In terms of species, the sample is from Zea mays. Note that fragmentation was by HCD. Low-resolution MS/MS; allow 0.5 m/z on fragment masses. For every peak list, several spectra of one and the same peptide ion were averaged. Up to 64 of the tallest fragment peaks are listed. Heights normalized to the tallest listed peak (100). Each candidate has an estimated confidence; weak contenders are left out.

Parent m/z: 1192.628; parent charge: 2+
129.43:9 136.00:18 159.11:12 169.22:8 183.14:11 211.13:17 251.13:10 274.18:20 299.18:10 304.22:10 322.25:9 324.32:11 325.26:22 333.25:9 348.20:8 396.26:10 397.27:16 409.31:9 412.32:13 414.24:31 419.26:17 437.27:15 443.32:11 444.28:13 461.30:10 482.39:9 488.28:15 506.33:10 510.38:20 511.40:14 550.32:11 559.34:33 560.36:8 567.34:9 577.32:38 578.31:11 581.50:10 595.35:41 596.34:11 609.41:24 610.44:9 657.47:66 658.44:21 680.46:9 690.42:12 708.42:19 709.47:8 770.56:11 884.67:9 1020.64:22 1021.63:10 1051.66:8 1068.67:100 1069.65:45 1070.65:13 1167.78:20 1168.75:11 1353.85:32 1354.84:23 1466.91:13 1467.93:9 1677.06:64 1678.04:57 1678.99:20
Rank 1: SADYSAIPLLGEVPSNLPVQWK (very strong)
Backbone bonds with an ion: 13 of 21
Order taken from the database: S1-D3, S5-A6, P8-L9, G11-E12, P14-S15, P18-V19, W21-K22
Peak assignments: 274.18 b3 | 333.25 y2 | 409.31 a4 | 419.26 b4-H2O | 437.27 b4 | 443.32 y3-H2O | 444.28 y3-NH3 | 461.30 y3 | 506.33 b5-H2O | 567.34 a6 | 577.32 b6-H2O | 578.31 b6-H2O M+1 | 595.35 b6 | 596.34 b6 M+1 | 657.47 y5 | 658.44 y5 M+1 | 680.46 a7 | 690.42 b7-H2O | 708.42 b7 | 709.47 b7 M+1 | 770.56 y6 | 884.67 y7 | 1051.66 y9-NH3 | 1068.67 y9 | 1069.65 y9 M+1 | 1167.78 y10 | 1168.75 y10 M+1 | 1353.85 y12 | 1354.84 y12 M+1 | 1466.91 y13 | 1467.93 y13 M+1 | 1677.06 y15 | 1678.04 y15 M+1